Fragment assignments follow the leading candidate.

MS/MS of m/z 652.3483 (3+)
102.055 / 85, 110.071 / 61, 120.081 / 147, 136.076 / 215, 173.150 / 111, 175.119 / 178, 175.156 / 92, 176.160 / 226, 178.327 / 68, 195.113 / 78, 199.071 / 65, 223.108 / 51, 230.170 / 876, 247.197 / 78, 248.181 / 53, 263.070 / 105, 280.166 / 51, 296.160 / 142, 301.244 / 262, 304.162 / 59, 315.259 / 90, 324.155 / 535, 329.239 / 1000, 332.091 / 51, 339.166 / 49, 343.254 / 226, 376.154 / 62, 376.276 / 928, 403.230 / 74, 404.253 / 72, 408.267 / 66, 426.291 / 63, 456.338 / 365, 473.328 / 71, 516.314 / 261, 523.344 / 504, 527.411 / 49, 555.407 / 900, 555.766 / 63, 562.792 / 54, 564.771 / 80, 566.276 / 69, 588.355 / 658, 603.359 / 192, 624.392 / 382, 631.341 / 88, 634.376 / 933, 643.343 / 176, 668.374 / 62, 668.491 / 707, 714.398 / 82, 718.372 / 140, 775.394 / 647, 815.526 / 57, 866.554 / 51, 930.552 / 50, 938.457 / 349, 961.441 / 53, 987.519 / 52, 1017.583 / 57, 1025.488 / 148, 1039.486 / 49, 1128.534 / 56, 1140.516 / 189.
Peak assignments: 555.407 (b3), 230.170 (tag ion), 668.491 (b4), 775.394 (y7), 456.338 (b2), 938.457 (y8), 516.314 (y4), 343.254 (b1), 136.076 (imm(Y)), 1140.516 (y10), 175.119 (y1), 1025.488 (y9), 718.372 (y6), 315.259 (a1), 631.341 (y5), 102.055 (imm(E)), 403.230 (y3), 376.154 (int(IM[Oxidation]D)), 304.162 (y2), 1017.583 (b7), 815.526 (b5), 866.554 (b6-CH4SO), 930.552 (b6), 527.411 (a3)
Best hit: [TMT6plex]-IIVIM[Oxidation]DSYGSDLVER
Certainty: 0.99
Runners-up: none found
Mods: a TMT 6/10/11-plex tag on the N-terminus and oxidation on M5
Chemical formula: C83[13C]4H144N19[15N]O28S
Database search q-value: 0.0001
Protein's organism: Mus musculus

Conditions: Sample source (organism): Mus musculus. Sample details: strain: C57BL/6J; material: quadriceps muscle; extract: TiO2 phosphopeptide enrichment (acetyl-lysine flow-through); sex: male; mixed groups: young, aged, aged + Corylin, pooled reference. Digest: trypsin. Instrument used: Orbitrap Fusion Lumos.